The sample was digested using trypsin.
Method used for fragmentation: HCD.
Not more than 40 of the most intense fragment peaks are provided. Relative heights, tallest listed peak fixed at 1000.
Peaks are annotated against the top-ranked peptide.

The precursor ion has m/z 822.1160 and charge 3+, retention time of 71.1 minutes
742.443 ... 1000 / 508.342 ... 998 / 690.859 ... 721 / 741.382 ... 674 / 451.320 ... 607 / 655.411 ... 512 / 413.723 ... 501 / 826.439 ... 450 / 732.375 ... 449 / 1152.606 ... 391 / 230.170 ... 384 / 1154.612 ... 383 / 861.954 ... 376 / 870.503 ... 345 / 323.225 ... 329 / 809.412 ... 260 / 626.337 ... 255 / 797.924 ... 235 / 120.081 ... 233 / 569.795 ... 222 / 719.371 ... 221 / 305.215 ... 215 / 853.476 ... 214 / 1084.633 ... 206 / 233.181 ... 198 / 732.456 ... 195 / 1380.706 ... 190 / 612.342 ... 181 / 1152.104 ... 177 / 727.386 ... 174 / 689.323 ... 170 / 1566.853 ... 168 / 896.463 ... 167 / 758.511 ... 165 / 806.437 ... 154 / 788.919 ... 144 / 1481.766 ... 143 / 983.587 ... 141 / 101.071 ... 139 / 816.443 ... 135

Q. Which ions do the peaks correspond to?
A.
y1: 451.320
y2: 508.342
y3: 655.411
y4: 742.443
y5: 870.503
y6: 983.587
y7: 1084.633
b4: 826.439
b4++: 413.723
b7++: 569.795
b8++: 626.337
b9: 1380.706
b9++: 690.859
b10: 1481.766
b10++: 741.382
b11++: 797.924
b12++: 861.954
y5-NH3: 853.476
b4-NH3: 809.412
b10-H2O++: 732.375
b11-H2O++: 788.919
b13-H2O++: 896.463
precursor-NH3+++: 816.443
Imm-Q: 101.071
Imm-F: 120.081
whole tag: 305.215

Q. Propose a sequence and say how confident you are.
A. (+304.21)-SYRDPNTIETLQSFGK(+304.21)
Chance of being right: 99%

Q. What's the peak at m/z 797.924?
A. The peak at m/z 797.924 belongs to b11++, i.e. the first 11 residues (SYRDPNTIETL), charge 2+.